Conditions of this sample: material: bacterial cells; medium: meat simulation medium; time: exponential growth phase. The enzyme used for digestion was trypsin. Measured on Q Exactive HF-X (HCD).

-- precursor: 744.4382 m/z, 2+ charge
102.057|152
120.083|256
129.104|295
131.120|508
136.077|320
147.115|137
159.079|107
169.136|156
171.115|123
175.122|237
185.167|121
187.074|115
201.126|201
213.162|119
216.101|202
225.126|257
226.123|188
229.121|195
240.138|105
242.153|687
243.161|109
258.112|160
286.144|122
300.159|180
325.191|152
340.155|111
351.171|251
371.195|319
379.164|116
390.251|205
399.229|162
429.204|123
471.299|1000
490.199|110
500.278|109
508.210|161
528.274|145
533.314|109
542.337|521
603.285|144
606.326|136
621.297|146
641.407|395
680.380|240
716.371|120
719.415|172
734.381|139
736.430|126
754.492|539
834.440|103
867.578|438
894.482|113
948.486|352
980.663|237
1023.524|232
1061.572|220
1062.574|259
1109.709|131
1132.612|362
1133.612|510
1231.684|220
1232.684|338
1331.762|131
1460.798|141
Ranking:
1. TGGYELLLVAPQVK	99%
Elemental formula: C69H114N16O20
Calculated monoisotopic mass: 1486.8395 Da
Mass error: +15.0 ppm
Matched intensity: 40%
Cleavages seen: 10 of 13
Residues the ladder does not order: T1-G2, P11-V13
Ion assignments: 102.057 [immonium E] | 129.104 [y_1-18] | 136.077 [immonium Y] | 147.115 [y_1] | 159.079 [b_2] | 216.101 [b_3] | 325.191 [int(PQV)] | 351.171 [a_4] | 379.164 [b_4] | 471.299 [y_4] | 490.199 [b_5-18] | 508.210 [b_5] | 542.337 [y_5] | 603.285 [b_6-18] | 621.297 [b_6] | 641.407 [y_6] | 716.371 [b_7-18] | 734.381 [b_7] | 754.492 [y_7] | 867.578 [y_8] | 980.663 [y_9] | 1109.709 [y_10]